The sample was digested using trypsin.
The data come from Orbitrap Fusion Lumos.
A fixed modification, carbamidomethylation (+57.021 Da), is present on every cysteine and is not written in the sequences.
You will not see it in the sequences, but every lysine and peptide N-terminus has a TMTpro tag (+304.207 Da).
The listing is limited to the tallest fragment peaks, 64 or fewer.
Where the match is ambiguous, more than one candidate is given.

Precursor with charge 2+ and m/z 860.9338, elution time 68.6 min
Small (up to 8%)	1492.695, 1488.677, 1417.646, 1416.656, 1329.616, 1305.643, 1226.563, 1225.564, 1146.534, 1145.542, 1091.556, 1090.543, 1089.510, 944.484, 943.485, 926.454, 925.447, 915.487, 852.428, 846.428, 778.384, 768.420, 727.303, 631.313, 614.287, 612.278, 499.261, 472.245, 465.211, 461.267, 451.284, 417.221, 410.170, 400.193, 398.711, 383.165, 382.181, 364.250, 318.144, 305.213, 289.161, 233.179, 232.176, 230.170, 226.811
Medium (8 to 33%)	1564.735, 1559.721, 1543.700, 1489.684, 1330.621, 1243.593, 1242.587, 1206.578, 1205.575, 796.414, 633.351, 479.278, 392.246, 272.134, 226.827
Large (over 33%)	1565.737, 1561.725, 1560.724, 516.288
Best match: SSPGYFFDVQNR (confidence 99%)
PTMs: only the fixed ones
Monoisotopic mass: 1719.8541 Da
Cleavages seen: 10 of 11
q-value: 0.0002
Peaks accounted for: y4 (516.288); b2 (479.278); b1 (392.246); b5 (796.414); y10 (1242.587); b8 (1205.575); b4 (633.351); y2-NH3 (272.134); b6 13C (944.484); a2 (451.284); b6 (943.485); y3 (417.221); y5 (631.313); whole tag (305.213); internal PGYFFD (727.303); a1 (364.250); y11 (1329.616); b2-H2O (461.267); internal FFD (410.170); a5 (768.420); y5-NH3 (614.287); y2 (289.161); y6 (778.384); y3-NH3 (400.193); y4-NH3 (499.261); y7 (925.447); internal PGY (318.144); y10-NH3 13C (1226.563); y9 (1145.542); a6 (915.487); internal PGYF (465.211); y10-NH3 (1225.564); internal PGYFF (612.278); b7 13C (1091.556); b7 (1090.543)